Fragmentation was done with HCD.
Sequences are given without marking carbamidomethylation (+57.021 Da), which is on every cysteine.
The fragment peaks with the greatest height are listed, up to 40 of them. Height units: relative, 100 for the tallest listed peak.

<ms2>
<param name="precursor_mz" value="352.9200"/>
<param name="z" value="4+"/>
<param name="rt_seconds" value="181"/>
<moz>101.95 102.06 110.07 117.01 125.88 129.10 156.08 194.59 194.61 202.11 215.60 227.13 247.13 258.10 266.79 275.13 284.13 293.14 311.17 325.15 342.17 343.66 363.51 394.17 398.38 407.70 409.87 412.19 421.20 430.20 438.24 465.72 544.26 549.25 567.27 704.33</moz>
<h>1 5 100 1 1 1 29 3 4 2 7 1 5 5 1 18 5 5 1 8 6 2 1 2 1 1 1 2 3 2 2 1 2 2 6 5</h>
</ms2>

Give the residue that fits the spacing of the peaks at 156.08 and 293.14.
The step is 137.06; histidine (H) has residue mass 137.06 and matches it.

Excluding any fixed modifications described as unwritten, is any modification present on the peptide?
No reportable modification.

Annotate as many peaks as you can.
imm. H 110.07
y1 156.08
y3^2 215.60
a2 247.13
b2 275.13
y4^2 284.13
y2 293.14
y3-H2O 412.19
y6^2 421.20
y3 430.20
y4-H2O 549.25

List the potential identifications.
1) HHRHHHHHHH: secure

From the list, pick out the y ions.
y1, y2, y3, y4 and y6.

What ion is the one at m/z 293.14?
That peak, m/z 293.14, is y2: the last 2 residues (HH), charge 1+.

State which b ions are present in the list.
b2.

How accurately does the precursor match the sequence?
The deviation from the calculated m/z of 352.9177 is +6.4 ppm.